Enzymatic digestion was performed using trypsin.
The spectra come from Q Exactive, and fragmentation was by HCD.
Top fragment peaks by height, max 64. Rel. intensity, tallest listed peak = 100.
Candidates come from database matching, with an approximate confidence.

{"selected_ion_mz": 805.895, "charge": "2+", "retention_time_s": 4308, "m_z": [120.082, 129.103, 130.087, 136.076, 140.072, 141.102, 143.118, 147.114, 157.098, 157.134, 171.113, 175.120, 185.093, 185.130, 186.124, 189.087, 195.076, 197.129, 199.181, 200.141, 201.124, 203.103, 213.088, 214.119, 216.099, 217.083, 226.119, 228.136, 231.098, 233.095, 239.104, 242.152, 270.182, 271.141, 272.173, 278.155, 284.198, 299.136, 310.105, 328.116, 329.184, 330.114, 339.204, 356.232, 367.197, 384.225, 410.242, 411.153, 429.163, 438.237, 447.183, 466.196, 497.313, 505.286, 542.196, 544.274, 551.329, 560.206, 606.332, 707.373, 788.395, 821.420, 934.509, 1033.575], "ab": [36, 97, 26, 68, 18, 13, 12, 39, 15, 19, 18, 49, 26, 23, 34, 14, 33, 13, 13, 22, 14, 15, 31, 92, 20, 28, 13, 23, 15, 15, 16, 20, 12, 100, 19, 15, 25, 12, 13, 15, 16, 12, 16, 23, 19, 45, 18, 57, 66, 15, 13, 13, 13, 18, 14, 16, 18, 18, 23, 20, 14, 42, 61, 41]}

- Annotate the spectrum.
  147.114 y1 +K, 278.155 y2 +M, 505.286 y4 +NL, 606.332 y5 +T, 707.373 y6 +T, 821.420 y7 +N, 934.509 y8 +L, 1033.575 y9 +V, 231.098 b2 +ET, 129.103 y1-H2O, 130.087 y1-NH3, 213.088 b2-H2O, 328.116 b3-H2O, 429.163 b4-H2O, 560.206 b5-H2O, 203.103 a2, 329.184 internal LNT

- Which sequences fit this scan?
  - ETDTMVLNTTNLMK [99%]

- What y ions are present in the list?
  y1, y2, y4, y5, y6, y7, y8 and y9.

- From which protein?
  Putative hydroxylamine oxidoreductase hao (hao_5, A0A2C9CJP1, Kuenenia stuttgartiensis), residues 414 to 427 (other genes whose proteins hold it: 1).

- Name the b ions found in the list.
  b2.